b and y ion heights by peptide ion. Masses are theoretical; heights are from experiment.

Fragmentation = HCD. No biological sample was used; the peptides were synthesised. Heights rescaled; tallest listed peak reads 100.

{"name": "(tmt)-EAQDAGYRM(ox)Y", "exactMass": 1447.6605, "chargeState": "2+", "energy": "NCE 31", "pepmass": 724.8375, "data": [[182.081,2,"y1"],[329.117,4,"y2"],[359.213,16,"b1"],[430.250,7,"b2"],[558.308,8,"b3"],[560.783,30,"b8++"],[634.301,7,"b9++"],[673.335,100,"b4"],[705.302,2,"y5"],[744.373,11,"b5"],[776.340,31,"y6"],[801.394,16,"b6"],[891.367,2,"y7"],[964.457,10,"b7"],[1019.425,2,"y8"],[1090.462,5,"y9"]]}

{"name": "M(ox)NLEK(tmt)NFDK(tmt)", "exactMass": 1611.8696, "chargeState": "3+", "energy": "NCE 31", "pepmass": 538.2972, "data": [[262.086,42,"b2"],[319.689,1,"y3++"],[375.170,26,"b3"],[376.276,46,"y1"],[376.711,1,"y4++"],[431.239,13,"b5++"],[488.260,6,"b6++"],[491.303,75,"y2"],[504.212,4,"b4"],[555.340,70,"y5++"],[561.794,6,"b7++"],[619.861,100,"y6++"],[638.371,38,"y3"],[676.403,57,"y7++"],[733.424,17,"y8++"],[752.414,39,"y4"],[861.470,3,"b5"]]}

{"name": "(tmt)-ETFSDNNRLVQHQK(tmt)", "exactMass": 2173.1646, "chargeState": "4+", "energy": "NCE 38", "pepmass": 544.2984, "data": [[321.200,24,"y3++"],[359.213,11,"b1"],[376.276,88,"y1"],[455.935,17,"y9+++"],[460.260,19,"b2"],[504.334,78,"y2"],[557.620,5,"b12+++"],[569.356,5,"y7++"],[597.291,27,"b8++"],[600.306,9,"b13+++"],[607.329,12,"b3"],[641.393,20,"y3"],[653.833,34,"b9++"],[683.399,7,"y9++"],[694.361,6,"b4"],[703.367,53,"b10++"],[767.397,100,"b11++"],[784.429,12,"y11++"],[809.388,27,"b5"],[835.926,11,"b12++"],[923.431,4,"b6"]]}

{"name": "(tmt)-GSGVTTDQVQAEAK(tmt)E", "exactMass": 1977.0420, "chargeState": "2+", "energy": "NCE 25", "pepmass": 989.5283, "data": [[287.192,6,"b1"],[374.224,6,"b2"],[431.245,4,"b3"],[505.318,19,"y2"],[530.314,32,"b4"],[576.355,40,"y3"],[631.361,18,"b5"],[705.398,13,"y4"],[732.409,13,"b6"],[776.435,18,"y5"],[846.436,4,"y14++"],[847.436,88,"b7"],[904.494,25,"y6"],[916.002,100,"b14++"],[975.494,12,"b8"],[1003.562,9,"y7"],[1074.563,17,"b9"],[1131.621,44,"y8"],[1202.621,8,"b10"],[1246.648,4,"y9"],[1273.659,6,"b11"],[1347.695,5,"y10"],[1402.701,8,"b12"],[1448.743,5,"y11"],[1473.738,4,"b13"]]}

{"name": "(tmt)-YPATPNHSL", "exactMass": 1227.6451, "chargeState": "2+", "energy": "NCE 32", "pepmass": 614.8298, "data": [[110.071,94,"imm(H)"],[132.102,1,"y1"],[219.134,7,"y2"],[356.193,36,"y3"],[393.234,58,"b1"],[470.236,3,"y4"],[490.286,2,"b2"],[505.766,74,"b7++"],[549.282,84,"b8++"],[561.323,20,"b3"],[567.289,24,"y5"],[662.371,92,"b4"],[668.336,3,"y6"],[836.426,14,"y8"],[873.467,100,"b6"],[1010.526,2,"b7"]]}

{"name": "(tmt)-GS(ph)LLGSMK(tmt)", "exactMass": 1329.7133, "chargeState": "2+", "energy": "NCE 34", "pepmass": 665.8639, "data": [[287.192,51,"b1"],[376.276,93,"y1"],[454.190,32,"b2"],[507.316,26,"y2"],[567.274,5,"b3"],[594.348,31,"y3"],[651.370,100,"y4"],[680.358,26,"b4"],[737.380,8,"b5"],[764.454,41,"y5"],[877.538,34,"y6"]]}

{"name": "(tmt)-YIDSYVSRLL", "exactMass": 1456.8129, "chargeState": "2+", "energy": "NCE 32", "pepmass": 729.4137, "data": [[132.102,2,"y1"],[245.186,10,"y2"],[393.234,42,"b1"],[401.287,4,"y3"],[488.319,6,"y4"],[506.318,15,"b2"],[587.388,4,"y5"],[607.324,80,"b8++"],[621.345,100,"b3"],[663.866,29,"b9++"],[708.377,19,"b4"],[750.451,5,"y6"],[837.483,93,"y7"],[871.440,30,"b5"],[952.510,18,"y8"],[970.508,18,"b6"],[1057.540,5,"b7"],[1065.594,21,"y9"]]}

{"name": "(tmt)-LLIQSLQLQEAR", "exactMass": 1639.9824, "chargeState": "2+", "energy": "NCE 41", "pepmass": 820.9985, "data": [[175.119,41,"y1"],[246.156,44,"y2"],[343.254,100,"b1"],[375.199,7,"y3"],[456.338,79,"b2"],[503.257,8,"y4"],[569.422,40,"b3"],[616.341,10,"y5"],[697.481,28,"b4"],[744.400,8,"y6"],[784.513,32,"b5"],[857.484,9,"y7"],[897.597,13,"b6"],[944.516,19,"y8"],[1025.656,15,"b7"],[1072.575,25,"y9"],[1138.740,4,"b8"],[1185.659,25,"y10"],[1266.798,1,"b9"],[1298.743,29,"y11"]]}

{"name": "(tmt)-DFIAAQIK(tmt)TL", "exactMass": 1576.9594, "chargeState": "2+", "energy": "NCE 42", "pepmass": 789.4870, "data": [[345.197,100,"b1"],[492.266,84,"b2"],[590.407,33,"y3"],[605.350,57,"b3"],[673.416,12,"b8++"],[676.387,54,"b4"],[703.492,15,"y4"],[723.940,1,"b9++"],[747.424,37,"b5"],[831.550,10,"y5"],[875.482,40,"b6"],[902.587,10,"y6"],[973.624,14,"y7"],[988.567,10,"b7"],[1086.708,3,"y8"],[1233.777,3,"y9"]]}